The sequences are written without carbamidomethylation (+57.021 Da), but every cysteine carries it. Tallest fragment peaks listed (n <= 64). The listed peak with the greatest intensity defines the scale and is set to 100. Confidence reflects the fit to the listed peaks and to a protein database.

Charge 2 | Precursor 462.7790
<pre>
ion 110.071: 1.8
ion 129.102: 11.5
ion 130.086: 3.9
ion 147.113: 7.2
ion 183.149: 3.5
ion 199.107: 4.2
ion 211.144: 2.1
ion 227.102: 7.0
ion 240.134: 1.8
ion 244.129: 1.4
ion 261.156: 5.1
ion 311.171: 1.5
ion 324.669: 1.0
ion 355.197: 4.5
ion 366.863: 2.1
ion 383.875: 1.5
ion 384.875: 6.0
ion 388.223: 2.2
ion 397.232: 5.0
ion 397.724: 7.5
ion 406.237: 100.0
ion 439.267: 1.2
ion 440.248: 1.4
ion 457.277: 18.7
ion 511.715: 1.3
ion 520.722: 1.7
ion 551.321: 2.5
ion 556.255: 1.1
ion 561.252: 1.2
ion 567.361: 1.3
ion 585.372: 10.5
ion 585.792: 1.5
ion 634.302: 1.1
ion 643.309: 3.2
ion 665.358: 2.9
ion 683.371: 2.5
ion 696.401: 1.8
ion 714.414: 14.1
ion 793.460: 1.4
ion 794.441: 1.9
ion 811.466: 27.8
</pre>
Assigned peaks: y1 = 147.11, y2 = 261.16, y4 = 457.28, y5 = 585.37, y6 = 714.41, y7 = 811.47, y7²⁺ = 406.24, b2 = 211.14, y1-H2O = 129.10, y1-NH3 = 130.09, y2-NH3 = 244.13, y4-H2O = 439.27, y4-NH3 = 440.25, y6-H2O = 696.40, y7-H2O = 793.46, y7-NH3 = 794.44, y7-H2O²⁺ = 397.23, y7-NH3²⁺ = 397.72, a2 = 183.15, int PE-CO = 199.11, int PE = 227.10, int PVN = 311.17, int PEK = 355.20, int PEKPV = 551.32, int PEKPVN = 665.36
Best match: IPEKPVNK, probability 99%
Modifications: none; Chemical formula: C42H73N11O12; Intensity explained: 89%; Cleavages seen: 6 of 7; Source protein: Rap guanine nucleotide exchange factor 1 (RAPGEF1, Q13905); Taxon: Homo sapiens; Precursor neutral mass: 923.543 Da; Order not fixed by the main ion series: P5-V6

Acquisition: In terms of species, the sample is from Homo sapiens. Protease: trypsin. The peptide ions were fragmented by HCD.